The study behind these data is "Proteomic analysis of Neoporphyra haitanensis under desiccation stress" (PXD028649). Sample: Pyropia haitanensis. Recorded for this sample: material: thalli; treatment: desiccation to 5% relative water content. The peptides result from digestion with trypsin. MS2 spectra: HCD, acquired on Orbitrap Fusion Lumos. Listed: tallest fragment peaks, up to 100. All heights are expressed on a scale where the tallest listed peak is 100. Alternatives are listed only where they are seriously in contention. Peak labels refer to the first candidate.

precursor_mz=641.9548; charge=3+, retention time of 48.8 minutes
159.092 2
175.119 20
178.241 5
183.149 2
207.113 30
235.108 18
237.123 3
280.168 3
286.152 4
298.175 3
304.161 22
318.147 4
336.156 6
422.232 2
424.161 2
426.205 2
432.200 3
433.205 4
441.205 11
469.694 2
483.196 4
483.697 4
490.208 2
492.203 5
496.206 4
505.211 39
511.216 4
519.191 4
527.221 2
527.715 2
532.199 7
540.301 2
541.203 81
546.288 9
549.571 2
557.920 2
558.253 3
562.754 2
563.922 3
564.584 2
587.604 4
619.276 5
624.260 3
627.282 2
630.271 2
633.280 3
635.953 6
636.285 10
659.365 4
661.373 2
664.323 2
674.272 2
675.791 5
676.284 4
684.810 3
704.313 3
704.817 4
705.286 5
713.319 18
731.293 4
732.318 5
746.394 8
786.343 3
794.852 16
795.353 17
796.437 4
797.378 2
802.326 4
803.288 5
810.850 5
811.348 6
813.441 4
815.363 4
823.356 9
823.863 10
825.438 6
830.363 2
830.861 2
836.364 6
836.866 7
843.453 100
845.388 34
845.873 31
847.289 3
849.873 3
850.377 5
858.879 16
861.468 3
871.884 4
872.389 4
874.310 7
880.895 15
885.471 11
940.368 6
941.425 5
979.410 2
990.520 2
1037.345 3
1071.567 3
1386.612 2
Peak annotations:
175.119 → y1 +R
304.161 → y2 +E
433.205 → y3 +E
546.288 → y4 +L
659.365 → y5 +I
746.394 → y6 +S
843.453 → y7 +P
422.232 → y7++
562.754 → y10++ +AGD(ca)
684.810 → y12++ +ML
713.319 → y13++ +G
794.852 → y14++ +Y
845.388 → y15++ +T
563.922 → y15+++
880.895 → y16++ +A
235.108 → b2 +YA
336.156 → b3 +T
286.152 → y2-H2O
825.438 → y7-H2O
979.410 → y8-NH3
490.208 → y8-NH3++
704.313 → y13-H2O++
704.817 → y13-NH3++
786.343 → y14-NH3++
836.364 → y15-H2O++
836.866 → y15-NH3++
871.884 → y16-H2O++
872.389 → y16-NH3++
318.147 → b3-H2O
207.113 → a2
635.953 → parent-H2O+++
636.285 → parent-NH3+++
280.168 → internal PSI-H2O
298.175 → internal PSI
540.301 → internal PSILE
795.353 → y14++ isotope
Likeliest peptide: YATYGMLAGDPSILEER plus a calcium ion in place of two protons (+37.947 Da), site not determined
ID confidence: 0.90